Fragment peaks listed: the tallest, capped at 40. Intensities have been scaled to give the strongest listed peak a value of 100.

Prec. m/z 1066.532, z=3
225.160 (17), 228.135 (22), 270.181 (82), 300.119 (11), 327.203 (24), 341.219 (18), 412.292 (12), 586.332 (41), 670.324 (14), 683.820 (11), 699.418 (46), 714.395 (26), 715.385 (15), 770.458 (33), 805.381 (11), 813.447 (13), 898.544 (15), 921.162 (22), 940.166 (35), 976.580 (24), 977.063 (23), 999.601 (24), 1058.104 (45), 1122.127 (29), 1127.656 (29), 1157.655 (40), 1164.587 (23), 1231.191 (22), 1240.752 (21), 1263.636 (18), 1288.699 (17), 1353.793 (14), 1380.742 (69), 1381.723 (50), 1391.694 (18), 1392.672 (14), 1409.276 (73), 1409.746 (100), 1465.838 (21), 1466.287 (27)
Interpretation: SLRTEYGDLEVCIEVVDSVQEAIDHIHK
Match probability: 0.60
Neutral mass: 3196.574 Da
Fragment annotation: 1391.694 -> y12, 1263.636 -> b11, 1392.672 -> b25-NH3^2, 683.820 -> b12^2
Apparently also in the isolation window: GLVLGPSDFAQYQSQIAALLQTKAPLAATAR (3+), giving 270.181 -> b3, 699.418 -> y7, 898.544 -> y9, 999.601 -> y10, 1127.656 -> y11

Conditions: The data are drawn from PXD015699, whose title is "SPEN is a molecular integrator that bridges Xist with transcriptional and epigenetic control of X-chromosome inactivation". organism=Mus musculus. Sample details: material: nuclear extract; extract: GFP-trap immunoprecipitate. The digestion used trypsin. Recorded with HCD fragmentation (instrument: Q Exactive HF-X).